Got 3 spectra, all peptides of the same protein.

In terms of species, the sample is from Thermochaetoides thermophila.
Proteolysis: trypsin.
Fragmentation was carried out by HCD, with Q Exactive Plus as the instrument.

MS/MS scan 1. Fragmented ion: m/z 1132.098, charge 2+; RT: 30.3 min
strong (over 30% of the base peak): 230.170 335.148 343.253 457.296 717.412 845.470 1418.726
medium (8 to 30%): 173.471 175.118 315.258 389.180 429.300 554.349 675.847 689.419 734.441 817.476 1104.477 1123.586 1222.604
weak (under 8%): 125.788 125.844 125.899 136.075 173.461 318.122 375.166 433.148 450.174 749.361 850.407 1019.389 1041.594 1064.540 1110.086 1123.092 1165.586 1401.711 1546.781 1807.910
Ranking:
1) (tmt)-INPYQPVGTTITSVIDC(cam)R: 0.99
Peaks accounted for:
  136.075 Imm-Y
  175.118 y1
  230.170 tag ion
  315.258 a1
  318.122 y2-NH3
  335.148 y2
  343.253 b1
  375.166 int NPY
  389.180 int PYQ
  429.300 a2
  433.148 y3-NH3
  450.174 y3
  457.296 b2
  554.349 b3
  689.419 a4
  717.412 b4
  749.361 y6
  817.476 a5
  845.470 b5
  850.407 y7
  1041.594 b7
  1064.540 y9
  1123.092 precursor-H2O++
  1123.586 precursor-NH3++
  1165.586 y10
  1222.604 y11
  1401.711 y13-NH3
  1418.726 y13
  1546.781 y14

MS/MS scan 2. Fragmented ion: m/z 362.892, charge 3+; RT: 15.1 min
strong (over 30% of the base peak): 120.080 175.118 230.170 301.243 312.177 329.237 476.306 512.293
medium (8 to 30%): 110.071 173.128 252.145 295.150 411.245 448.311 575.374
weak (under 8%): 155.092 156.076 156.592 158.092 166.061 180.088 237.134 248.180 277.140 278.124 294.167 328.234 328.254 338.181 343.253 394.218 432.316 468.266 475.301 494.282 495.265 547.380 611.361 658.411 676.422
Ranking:
1) (tmt)-VFVTVHR: 0.99
Peaks accounted for:
  110.071 Imm-H
  120.080 Imm-F
  156.592 y2++
  158.092 y1-NH3
  175.118 y1
  230.170 tag ion
  237.134 int VH
  294.167 y2-H2O
  295.150 y2-NH3
  301.243 a1
  312.177 y2
  329.237 b1
  338.181 int TVH
  394.218 y3-NH3
  411.245 y3
  448.311 a2
  476.306 b2
  494.282 y4-H2O
  495.265 y4-NH3
  512.293 y4
  547.380 a3
  575.374 b3
  611.361 y5
  658.411 b4-H2O
  676.422 b4

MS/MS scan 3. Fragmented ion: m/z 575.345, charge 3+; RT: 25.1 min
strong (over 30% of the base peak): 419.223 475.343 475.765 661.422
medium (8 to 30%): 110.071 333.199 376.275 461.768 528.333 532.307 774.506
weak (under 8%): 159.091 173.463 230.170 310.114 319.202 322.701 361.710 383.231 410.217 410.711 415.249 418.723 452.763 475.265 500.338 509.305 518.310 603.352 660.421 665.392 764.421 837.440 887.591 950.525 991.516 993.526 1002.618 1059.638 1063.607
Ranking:
1) (tmt)-ANLHGDLLWVK(tmt): 0.99
Peaks accounted for:
  110.071 Imm-H
  159.091 Imm-W
  230.170 tag ion
  310.114 int HGD
  322.701 y3-NH3++
  333.199 b4++
  361.710 b5++
  376.275 y1
  410.217 b6-H2O++
  410.711 b6-NH3++
  415.249 b2
  419.223 b6++
  475.343 y2
  475.765 b7++
  500.338 a3
  528.333 b3
  532.307 b8++
  661.422 y3
  665.392 b4
  774.506 y4
  837.440 b6
  887.591 y5
  950.525 b7
  1002.618 y6
  1059.638 y7
  1063.607 b8

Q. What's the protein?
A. Cholesterol oxidase (CTHT_0027980, G0S7F7, Chaetomium thermophilum).

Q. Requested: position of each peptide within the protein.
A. ANLHGDLLWVK (385-395), INPYQPVGTTITSVIDCR (456-473), VFVTVHR (1049-1055).

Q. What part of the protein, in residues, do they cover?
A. Coverage 3% (36/1364 residues).